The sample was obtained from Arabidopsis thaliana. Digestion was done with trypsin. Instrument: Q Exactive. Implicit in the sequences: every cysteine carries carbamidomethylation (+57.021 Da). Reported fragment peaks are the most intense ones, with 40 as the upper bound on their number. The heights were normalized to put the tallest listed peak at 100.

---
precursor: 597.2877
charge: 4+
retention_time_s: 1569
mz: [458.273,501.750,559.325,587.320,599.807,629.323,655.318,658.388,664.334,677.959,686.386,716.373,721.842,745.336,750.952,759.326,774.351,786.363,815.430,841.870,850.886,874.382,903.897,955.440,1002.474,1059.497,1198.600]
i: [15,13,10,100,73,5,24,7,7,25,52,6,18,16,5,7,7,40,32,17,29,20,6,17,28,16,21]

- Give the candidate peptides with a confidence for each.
  SRTIEVEEDEPVKEGEEGEPK
Certainty: firm

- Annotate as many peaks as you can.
  * 745.336 = y7
* 874.382 = y8
* 1002.474 = y9
* 501.750 = y9²⁺
* 1198.600 = y11
* 599.807 = y11²⁺
* 664.334 = y12²⁺
* 721.842 = y13²⁺
* 786.363 = y14²⁺
* 850.886 = y15²⁺
* 458.273 = b4
* 587.320 = b5
* 686.386 = b6
* 815.430 = b7
* 1059.497 = b9
* 655.318 = y12-H2O²⁺
* 841.870 = y15-H2O²⁺
* 559.325 = a5
* 658.388 = a6